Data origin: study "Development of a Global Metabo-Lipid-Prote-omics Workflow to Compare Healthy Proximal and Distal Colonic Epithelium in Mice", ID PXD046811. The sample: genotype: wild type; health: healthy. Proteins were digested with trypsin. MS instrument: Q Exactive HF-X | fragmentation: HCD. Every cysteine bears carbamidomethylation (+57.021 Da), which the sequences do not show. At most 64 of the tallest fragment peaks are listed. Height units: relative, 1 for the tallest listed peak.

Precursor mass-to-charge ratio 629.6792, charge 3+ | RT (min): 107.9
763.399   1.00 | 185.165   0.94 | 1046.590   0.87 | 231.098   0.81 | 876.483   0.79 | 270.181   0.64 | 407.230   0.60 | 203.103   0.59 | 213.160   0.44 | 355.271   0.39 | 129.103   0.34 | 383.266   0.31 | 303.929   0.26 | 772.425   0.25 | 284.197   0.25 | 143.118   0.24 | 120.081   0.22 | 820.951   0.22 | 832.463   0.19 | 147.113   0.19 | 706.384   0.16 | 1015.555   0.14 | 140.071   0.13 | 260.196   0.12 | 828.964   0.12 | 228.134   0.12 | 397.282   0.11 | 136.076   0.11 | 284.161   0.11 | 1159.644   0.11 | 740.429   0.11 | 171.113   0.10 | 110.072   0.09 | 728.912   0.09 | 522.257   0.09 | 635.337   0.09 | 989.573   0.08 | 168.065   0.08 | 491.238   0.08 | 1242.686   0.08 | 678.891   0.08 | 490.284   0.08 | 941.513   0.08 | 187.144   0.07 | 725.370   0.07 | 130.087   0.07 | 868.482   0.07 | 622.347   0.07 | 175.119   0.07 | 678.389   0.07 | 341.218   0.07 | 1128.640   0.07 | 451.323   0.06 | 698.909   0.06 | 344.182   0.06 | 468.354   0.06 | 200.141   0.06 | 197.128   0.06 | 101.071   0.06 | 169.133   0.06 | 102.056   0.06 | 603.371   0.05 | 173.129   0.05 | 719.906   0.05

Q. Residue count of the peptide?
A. The peptide is 16 residues long.

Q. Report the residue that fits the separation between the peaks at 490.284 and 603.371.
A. They sit 113.087 apart, and that matches leucine or isoleucine (L/I) (residue mass 113.084).

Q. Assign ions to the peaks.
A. Imm-Q = 101.071; Imm-E = 102.056; Imm-H = 110.072; Imm-F = 120.081; y1-H2O+ = 129.103; y1-NH3+ = 130.087; y1+ = 147.113; a2+ = 203.103; b2+ = 231.098; y2+ = 260.196; int LNL = 341.218; b3+ = 344.182; y4+ = 490.284; y5+ = 603.371; y11++ = 678.389; y11++ 13C = 678.891; y12-H2O++ = 719.906; y12++ = 728.912; y6+ = 740.429; y13++ = 772.425; y14++ = 828.964; y7+ = 868.482; y8+ = 1015.555; y9+ = 1128.640; y10+ = 1242.686

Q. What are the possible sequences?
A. TEISTLNLFQHLTELK [firm, 99%]

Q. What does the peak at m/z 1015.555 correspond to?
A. What appears at m/z 1015.555 is y8+, namely the last 8 residues (FQHLTELK), charge 1+.